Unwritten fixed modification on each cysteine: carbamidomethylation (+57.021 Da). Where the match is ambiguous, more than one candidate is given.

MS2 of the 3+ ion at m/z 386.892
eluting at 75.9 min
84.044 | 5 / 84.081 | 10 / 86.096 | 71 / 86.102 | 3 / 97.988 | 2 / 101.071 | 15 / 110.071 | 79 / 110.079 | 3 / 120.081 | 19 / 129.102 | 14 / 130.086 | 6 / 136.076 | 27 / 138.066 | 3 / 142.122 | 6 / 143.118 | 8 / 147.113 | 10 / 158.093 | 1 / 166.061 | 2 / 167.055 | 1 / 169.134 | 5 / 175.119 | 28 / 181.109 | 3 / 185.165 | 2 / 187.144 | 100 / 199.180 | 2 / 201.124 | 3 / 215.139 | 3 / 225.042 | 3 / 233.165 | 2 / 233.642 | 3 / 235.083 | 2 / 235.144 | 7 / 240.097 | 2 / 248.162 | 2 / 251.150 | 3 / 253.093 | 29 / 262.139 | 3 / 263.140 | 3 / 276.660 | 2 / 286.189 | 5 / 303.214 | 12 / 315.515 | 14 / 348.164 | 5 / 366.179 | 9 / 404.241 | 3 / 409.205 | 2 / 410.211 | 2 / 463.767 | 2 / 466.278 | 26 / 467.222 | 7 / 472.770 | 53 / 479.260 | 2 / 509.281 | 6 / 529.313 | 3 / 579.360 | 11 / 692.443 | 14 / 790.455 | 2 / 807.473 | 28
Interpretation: TIHDLLYKR
Probability correct: 0.99
Runners-up: n/a
Modifications: none
Formula: C53H87N15O14
Share of listed intensity explained: 78%
Source protein: Large ribosomal subunit protein uL30 (rpl-7, O01802)
Location: 145-153
Protein's organism: Caenorhabditis elegans
Residues the ladder does not order: none
Fragment matches: y1 = 175.12, y2 = 303.21, y3 = 466.28, y3++ = 233.64, y4 = 579.36, y5 = 692.44, y6 = 807.47, y6++ = 404.24, y7++ = 472.77, y7+++ = 315.52, y8++ = 529.31, b2 = 215.14, b4 = 467.22, y1-NH3 = 158.09, y2-NH3 = 286.19, y7-H2O++ = 463.77, a2 = 187.14, int(IH) = 251.15, int(HD) = 253.09, int(IHD) = 366.18, int(IHDL) = 479.26, imm(K-NH3) = 84.08, imm(L/I) = 86.10, imm(H) = 110.07, imm(Y) = 136.08

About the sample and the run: organism=Caenorhabditis elegans. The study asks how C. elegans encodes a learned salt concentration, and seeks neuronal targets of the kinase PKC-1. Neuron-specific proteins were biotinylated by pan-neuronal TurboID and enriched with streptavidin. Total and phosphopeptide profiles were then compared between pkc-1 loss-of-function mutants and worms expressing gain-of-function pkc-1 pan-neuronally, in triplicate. For digestion, trypsin was used. MS2 spectra: HCD, acquired on Q Exactive HF.